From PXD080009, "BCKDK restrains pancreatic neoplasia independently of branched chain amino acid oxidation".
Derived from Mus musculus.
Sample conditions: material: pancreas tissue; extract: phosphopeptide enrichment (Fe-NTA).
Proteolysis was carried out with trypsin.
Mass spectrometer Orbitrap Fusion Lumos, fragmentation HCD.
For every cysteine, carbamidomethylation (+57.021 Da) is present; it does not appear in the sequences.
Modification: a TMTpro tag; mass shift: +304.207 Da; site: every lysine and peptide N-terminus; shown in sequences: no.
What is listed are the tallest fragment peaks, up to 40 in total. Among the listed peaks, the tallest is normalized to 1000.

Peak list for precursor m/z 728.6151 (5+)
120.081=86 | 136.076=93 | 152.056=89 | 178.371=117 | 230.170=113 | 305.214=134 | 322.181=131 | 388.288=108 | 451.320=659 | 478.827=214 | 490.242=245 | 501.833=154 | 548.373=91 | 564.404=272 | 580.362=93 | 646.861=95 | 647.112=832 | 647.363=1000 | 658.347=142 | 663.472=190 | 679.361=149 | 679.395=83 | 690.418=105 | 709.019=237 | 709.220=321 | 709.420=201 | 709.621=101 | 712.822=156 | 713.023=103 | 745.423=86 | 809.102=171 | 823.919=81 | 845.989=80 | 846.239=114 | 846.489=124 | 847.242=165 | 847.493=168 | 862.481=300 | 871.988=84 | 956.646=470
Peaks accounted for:
* 451.320 = y1+ +K
* 564.404 = y2+ +I
* 663.472 = y3+ +V
* 956.646 = y6+ +PPV
* 478.827 = y6++
* 490.242 = b6++
* 823.919 = b12++
* 658.347 = b15+++ +AVR
* 709.019 = precursor-H3PO4^5
* 305.214 = tag ion
* 709.220 = precursor-H3PO4^5 isotope
* 709.420 = precursor-H3PO4^5 2nd isotope
* 709.621 = precursor-H3PO4^5 3rd isotope
Putative peptide: SSNRDDNLPLTEAVRPKT[+79.9663]PPVVIK, 85%
Modified residues: phosphorylation on T18
Mass error: +0.4 ppm
Share of listed intensity explained: 40%
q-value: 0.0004
Protein match: Synapse-associated protein 1 (Syap1, Q9D5V6)
Neutral mass: 3638.039 Da